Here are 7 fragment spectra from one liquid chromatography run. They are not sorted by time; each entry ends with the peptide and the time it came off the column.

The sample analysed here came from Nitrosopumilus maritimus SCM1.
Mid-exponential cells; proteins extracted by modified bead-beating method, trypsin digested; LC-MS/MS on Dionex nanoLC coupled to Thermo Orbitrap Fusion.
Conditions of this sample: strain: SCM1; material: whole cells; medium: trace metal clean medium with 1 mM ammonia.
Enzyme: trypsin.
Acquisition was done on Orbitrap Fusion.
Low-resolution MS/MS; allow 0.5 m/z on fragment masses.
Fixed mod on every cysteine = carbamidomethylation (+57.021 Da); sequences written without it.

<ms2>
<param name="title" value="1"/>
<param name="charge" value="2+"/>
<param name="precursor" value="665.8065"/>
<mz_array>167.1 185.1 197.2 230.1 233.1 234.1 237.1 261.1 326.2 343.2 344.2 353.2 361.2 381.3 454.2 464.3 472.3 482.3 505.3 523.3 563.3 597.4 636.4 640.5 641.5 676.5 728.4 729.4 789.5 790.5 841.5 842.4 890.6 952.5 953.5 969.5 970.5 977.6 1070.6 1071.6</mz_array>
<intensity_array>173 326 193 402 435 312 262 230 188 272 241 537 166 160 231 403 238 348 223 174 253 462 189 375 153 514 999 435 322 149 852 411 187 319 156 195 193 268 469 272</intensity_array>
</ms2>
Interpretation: EMTQIMDTFSK
Confidence in the match: 99%
Runners-up: none
Assignments: y6 at 728.4, y7 at 841.5, y9 at 1070.6, y5 at 597.4, y6 13C at 729.4, a2 at 233.1, y7 13C at 842.4, y4-H2O at 464.3, y4 at 482.3, y9 13C at 1071.6, b4-H2O at 472.3, b2 at 261.1, y8 at 969.5, y3 at 381.3
RT: 29.2 min

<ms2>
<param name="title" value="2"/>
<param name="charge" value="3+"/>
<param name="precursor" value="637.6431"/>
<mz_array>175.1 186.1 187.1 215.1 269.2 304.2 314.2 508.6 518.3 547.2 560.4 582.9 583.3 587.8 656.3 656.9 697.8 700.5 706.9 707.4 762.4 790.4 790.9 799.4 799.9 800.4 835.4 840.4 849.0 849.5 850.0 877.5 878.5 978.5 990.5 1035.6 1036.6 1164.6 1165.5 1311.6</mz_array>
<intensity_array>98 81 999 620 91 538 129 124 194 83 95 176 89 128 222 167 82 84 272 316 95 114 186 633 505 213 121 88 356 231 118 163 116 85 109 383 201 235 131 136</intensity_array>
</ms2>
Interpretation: DVVGQTFEGTGSSVKDER
Confidence in the match: 99%
Runners-up: none
Assignments: a2 at 187.1, y15 2+ at 799.4, b2 at 215.1, y2 at 304.2, y10 at 1035.6, y16 2+ at 849.0, y13 2+ at 706.9, y11 at 1164.6, y12 2+ at 656.3, y10 13C at 1036.6, y11 2+ at 582.9, y8 at 877.5, y12 at 1311.6, y11 13C at 1165.5, b3 at 314.2, y8 13C at 878.5, y15-H2O 2+ at 790.4, y1 at 175.1, y9 at 978.5, y4 at 547.2, y13-H2O 2+ at 697.8, b4 2+ at 186.1
RT: 15.8 min

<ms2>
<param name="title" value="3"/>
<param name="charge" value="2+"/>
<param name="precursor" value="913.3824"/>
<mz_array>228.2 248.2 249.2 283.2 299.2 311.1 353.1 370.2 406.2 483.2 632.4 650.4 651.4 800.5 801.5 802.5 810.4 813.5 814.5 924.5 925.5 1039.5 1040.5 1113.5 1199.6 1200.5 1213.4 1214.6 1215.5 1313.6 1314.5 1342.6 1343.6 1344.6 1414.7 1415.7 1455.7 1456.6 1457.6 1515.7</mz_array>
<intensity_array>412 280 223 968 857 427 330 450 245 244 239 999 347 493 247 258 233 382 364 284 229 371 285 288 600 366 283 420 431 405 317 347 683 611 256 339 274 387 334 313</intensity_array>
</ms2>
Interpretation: YFTTNCDNCPFGTTK
Confidence in the match: 99%
Runners-up: none
Assignments: y6 at 650.4, a2 at 283.2, y10 at 1199.6, b2 at 311.1, y11 at 1313.6, y9 at 1039.5, y10 13C at 1200.5, y6 13C at 651.4, y11 13C at 1314.5, y13 at 1515.7, y9 13C at 1040.5, y8 at 924.5, y2 at 248.2, y12 at 1414.7, y4 at 406.2, y6-H2O at 632.4, y7 at 810.4
RT: 20.8 min

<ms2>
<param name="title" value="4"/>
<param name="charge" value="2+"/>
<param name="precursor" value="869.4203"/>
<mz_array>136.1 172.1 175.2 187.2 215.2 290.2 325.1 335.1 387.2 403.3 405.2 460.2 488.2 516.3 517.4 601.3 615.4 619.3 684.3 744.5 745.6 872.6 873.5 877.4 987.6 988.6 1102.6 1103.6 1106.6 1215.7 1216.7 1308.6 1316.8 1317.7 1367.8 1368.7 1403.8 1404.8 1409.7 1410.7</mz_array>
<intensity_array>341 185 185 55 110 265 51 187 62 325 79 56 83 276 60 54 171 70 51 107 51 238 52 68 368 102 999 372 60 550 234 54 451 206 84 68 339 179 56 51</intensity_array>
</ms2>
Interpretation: GNYSTLDDQEVIIDR
Confidence in the match: 99%
Runners-up: none
Assignments: y9 at 1102.6, y10 at 1215.7, y11 at 1316.8, y9 13C at 1103.6, y8 at 987.6, imm. Y at 136.1, y12 at 1403.8, y3 at 403.3, y4 at 516.3, y2 at 290.2, y7 at 872.6, y10 13C at 1216.7, y11 13C at 1317.7, b3 at 335.1, b2 at 172.1, y1 at 175.2, y12 13C at 1404.8, y5 at 615.4, y6 at 744.5, y8 13C at 988.6, b4-NH3 at 405.2, b6-NH3 at 619.3, y4 13C at 517.4, b10-NH3 at 1106.6, y7 13C at 873.5, y6 13C at 745.6
RT: 24.5 min

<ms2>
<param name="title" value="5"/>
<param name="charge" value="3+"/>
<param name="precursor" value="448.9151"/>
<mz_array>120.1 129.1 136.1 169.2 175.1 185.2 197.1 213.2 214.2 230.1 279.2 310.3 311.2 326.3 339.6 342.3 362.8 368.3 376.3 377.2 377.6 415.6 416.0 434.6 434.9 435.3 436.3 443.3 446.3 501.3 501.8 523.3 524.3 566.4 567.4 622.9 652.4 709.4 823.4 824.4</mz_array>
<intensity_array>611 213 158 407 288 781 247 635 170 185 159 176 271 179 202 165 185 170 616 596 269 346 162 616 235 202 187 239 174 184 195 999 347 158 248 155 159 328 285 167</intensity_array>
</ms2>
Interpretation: VIIPVNGEFSNR
Confidence in the match: 99%
Runners-up: none
Assignments: y4 at 523.3, a2 at 185.2, b2 at 213.2, y3 at 376.3, imm. F at 120.1, y4 13C at 524.3, y6 at 709.4, y1 at 175.1, y7 at 823.4, precursor-H2O 3+ at 443.3, y9-H2O 2+ at 501.3, b3 at 326.3, y7 13C at 824.4, y5 at 652.4
RT: 25.1 min

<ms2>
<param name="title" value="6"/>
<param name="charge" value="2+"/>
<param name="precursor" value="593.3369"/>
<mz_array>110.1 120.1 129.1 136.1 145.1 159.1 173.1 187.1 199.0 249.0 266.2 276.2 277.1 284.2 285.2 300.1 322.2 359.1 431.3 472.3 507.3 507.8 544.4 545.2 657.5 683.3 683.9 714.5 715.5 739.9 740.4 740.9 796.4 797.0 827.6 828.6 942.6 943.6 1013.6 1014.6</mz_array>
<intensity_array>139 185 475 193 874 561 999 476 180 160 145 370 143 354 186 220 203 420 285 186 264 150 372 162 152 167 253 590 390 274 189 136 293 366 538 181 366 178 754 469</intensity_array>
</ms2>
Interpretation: TAADLGILFHK
Confidence in the match: 99%
Runners-up: none
Assignments: b2 at 173.1, a2 at 145.1, y9 at 1013.6, y6 at 714.5, y7 at 827.6, y1-H2O at 129.1, y9 13C at 1014.6, b4 at 359.1, y4 at 544.4, y8 at 942.6, y2 at 284.2, y3 at 431.3, y9 2+ at 507.3, b5 at 472.3, imm. F at 120.1, y7 13C at 828.6, y8 13C at 943.6, y4 13C at 545.2, y5 at 657.5, y2-H2O at 266.2, imm. H at 110.1
RT: 30.2 min

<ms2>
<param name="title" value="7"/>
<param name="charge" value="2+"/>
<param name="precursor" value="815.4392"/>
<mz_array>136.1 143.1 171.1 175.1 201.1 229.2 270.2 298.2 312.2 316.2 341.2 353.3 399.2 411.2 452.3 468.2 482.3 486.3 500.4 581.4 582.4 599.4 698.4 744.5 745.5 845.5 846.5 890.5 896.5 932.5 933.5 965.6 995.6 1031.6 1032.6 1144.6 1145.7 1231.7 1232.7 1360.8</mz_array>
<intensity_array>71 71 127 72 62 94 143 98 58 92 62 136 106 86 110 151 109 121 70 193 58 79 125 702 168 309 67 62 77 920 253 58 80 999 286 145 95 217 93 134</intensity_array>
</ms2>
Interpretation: AVVESIVSTPMNNIR
Confidence in the match: 99%
Runners-up: none
Assignments: y9 at 1031.6, y8 at 932.5, y6 at 744.5, y7 at 845.5, y9 13C at 1032.6, y8 13C at 933.5, y11 at 1231.7, b6-H2O at 581.4, y6 13C at 745.5, b5-H2O at 468.2, y10 at 1144.6, b3 at 270.2, y12 at 1360.8, b2 at 171.1, b7 at 698.4, b5 at 486.3, b4 at 399.2, y10 13C at 1145.7, y11 13C at 1232.7, b6 at 599.4, y1 at 175.1, a2 at 143.1, y7 13C at 846.5, b10-H2O at 965.6
RT: 29.9 min